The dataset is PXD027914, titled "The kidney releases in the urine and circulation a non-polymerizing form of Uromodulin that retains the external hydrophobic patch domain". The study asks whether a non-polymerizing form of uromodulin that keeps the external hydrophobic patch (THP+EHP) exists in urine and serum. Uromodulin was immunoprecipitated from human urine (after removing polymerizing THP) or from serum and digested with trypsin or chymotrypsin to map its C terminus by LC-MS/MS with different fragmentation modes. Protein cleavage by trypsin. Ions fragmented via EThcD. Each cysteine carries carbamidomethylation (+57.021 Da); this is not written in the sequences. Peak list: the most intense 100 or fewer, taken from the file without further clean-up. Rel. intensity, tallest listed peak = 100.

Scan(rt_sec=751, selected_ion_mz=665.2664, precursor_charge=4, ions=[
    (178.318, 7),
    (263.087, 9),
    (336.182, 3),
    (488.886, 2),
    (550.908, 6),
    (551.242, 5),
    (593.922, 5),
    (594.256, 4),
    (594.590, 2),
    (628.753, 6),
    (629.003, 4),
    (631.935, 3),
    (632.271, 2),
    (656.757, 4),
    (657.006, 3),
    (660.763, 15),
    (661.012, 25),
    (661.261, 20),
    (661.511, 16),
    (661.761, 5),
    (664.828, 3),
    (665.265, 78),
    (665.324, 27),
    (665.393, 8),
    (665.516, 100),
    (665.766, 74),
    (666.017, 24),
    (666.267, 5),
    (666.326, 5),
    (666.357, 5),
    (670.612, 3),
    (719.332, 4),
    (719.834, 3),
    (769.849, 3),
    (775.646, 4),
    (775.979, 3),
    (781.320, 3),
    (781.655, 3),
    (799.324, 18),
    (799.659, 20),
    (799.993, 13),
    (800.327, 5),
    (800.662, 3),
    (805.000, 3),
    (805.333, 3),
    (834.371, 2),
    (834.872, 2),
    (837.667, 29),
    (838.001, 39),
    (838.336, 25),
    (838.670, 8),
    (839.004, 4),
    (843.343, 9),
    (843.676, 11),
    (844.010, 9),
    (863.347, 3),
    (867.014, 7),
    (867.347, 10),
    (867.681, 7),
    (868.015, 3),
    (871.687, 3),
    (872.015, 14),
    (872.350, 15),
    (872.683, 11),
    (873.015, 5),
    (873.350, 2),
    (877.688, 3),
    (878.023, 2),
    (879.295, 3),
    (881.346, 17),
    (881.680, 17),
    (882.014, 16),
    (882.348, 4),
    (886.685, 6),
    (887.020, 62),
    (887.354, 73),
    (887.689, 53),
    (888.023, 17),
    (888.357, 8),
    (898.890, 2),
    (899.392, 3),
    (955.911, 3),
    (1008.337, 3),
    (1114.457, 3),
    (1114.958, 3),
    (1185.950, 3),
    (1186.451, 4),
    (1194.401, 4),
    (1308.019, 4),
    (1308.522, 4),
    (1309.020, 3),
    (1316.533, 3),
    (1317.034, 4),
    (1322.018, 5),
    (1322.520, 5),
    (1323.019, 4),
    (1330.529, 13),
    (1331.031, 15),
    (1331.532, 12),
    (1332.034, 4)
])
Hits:
1. RDRPEHEGAESAEGEENDSDNADE - 99%
Formula: C101H152N34O51
Calculated mass: 2657.0346 Da
Mass error: +0.7 ppm
Cleavages seen: 11 of 23
Residues the ladder does not order: R1-D2, R3-E5, H6-E13, D18-D20
Annotated peaks: 263.087 (y2) | 879.295 (y8) | 1008.337 (y9) | 1194.401 (y11) | 1185.950 (z22(2+)) | 488.886 (b13(3+)) | 550.908 (b15(3+)) | 593.922 (b16(3+)) | 631.935 (b17(3+)) | 775.646 (b21(3+)) | 799.324 (b22(3+)) | 837.667 (b23(3+)) | 336.182 (c5(2+)) | 769.849 (c14(2+)) | 834.371 (c15(2+)) | 898.890 (c16(2+)) | 955.911 (c17(2+)) | 1114.457 (c20(2+)) | 781.320 (c21(3+)) | 805.000 (c22(3+)) | 843.343 (c23(3+)) | 660.763 (precursor-H2O(4+)) | 661.012 (precursor-NH3(4+)) | 665.265 (precursor(4+)) | 886.685 (precursor(3+)) | 551.242 (b15(3+) 13C) | 594.256 (b16(3+) 13C) | 594.590 (b16(3+) 13C2) | 632.271 (b17(3+) 13C) | 661.261 (precursor-NH3(4+) 13C) | 661.511 (precursor-NH3(4+) 13C2) | 661.761 (precursor-NH3(4+) 13C3) | 665.516 (precursor(4+) 13C) | 665.766 (precursor(4+) 13C2) | 666.017 (precursor(4+) 13C3) | 775.979 (b21(3+) 13C) | 781.655 (c21(3+) 13C) | 799.659 (b22(3+) 13C) | 799.993 (b22(3+) 13C2) | 800.327 (b22(3+) 13C3) | 805.333 (c22(3+) 13C) | 834.872 (c15(2+) 13C) | 838.001 (b23(3+) 13C) | 838.336 (b23(3+) 13C2) | 838.670 (b23(3+) 13C3) | 843.676 (c23(3+) 13C) | 844.010 (c23(3+) 13C2) | 899.392 (c16(2+) 13C) | 1114.958 (c20(2+) 13C) | 1186.451 (z22(2+) 13C)